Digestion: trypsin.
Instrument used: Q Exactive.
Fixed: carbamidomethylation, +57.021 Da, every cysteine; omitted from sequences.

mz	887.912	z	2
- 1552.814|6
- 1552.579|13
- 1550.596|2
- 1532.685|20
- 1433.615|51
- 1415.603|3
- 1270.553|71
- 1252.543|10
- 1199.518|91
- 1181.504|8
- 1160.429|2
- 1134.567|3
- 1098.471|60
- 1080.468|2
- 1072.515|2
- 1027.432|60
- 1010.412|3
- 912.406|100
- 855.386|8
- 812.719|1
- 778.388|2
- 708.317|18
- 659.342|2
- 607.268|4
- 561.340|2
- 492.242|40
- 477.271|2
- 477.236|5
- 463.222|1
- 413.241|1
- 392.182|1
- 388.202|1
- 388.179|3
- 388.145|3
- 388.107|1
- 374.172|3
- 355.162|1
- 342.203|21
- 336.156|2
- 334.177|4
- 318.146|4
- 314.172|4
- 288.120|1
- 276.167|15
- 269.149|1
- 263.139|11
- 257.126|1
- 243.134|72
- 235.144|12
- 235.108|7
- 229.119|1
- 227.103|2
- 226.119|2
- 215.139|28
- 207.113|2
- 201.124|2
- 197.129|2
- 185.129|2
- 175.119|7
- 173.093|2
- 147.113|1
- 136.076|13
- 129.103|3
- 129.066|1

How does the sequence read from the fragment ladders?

Charge 2+ and m/z 887.912 put the neutral mass of the precursor at 1773.809 Da.

We read the y series from the C-terminus, starting from water plus a proton (19.018):
y1 175.119: +156.101 = R
y2 276.167: +101.048 = T
y4 492.242: +216.075 = maybe D + T, or E + S; order not shown
y5 607.268: +115.026 = D
y6 708.317: +101.049 = T
y7 855.386: +147.069 = F
y8 912.406: +57.020 = G
y9 1027.432: +115.026 = D
y10 1098.471: +71.039 = A
y11 1199.518: +101.047 = T
y12 1270.553: +71.035 = A
y13 1433.615: +163.062 = Y
y14 1532.685: +99.070 = V
Beyond the last y ion, up to the whole peptide (MH+): 242.13 = maybe E + L/I, or K + N; order not shown

The b ions, taken from the N-terminus, build up from a proton (1.007):
b2 243.134: +242.127 = maybe E + L/I, or K + N; order not shown
b3 342.203: +99.069 = V

Partial sequence: [gap 242.127]VYATADGFTD[gap 216.075]TR.

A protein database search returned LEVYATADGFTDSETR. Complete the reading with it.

242.127 = LE (calculated 242.127)
216.075 = SE (calculated 216.075)
The peptide's calculated mass is 1773.806 Da.

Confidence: 99%
Labelled peaks: 136.076 (Y immonium), 173.093 (int(AT)), 175.119 (y1), 201.124 (int(EV-CO)), 207.113 (int(YA-CO)), 215.139 (a2), 229.119 (int(EV)), 235.108 (int(YA)), 235.144 (int(VY-CO)), 243.134 (b2), 263.139 (int(VY)), 276.167 (y2), 288.120 (int(TAD)), 318.146 (int(YAT-H2O)), 334.177 (int(VYA)), 336.156 (int(YAT)), 342.203 (b3), 374.172 (int(EVY-H2O)), 388.179 (y3-NH3), 392.182 (int(EVY)), 463.222 (int(EVYA)), 492.242 (y4), 607.268 (y5), 659.342 (b6-H2O), 708.317 (y6), 855.386 (y7), 912.406 (y8), 1010.412 (y9-NH3), 1027.432 (y9), 1080.468 (y10-H2O), 1098.471 (y10), 1181.504 (y11-H2O), 1199.518 (y11), 1252.543 (y12-H2O), 1270.553 (y12), 1415.603 (y13-H2O), 1433.615 (y13), 1532.685 (y14)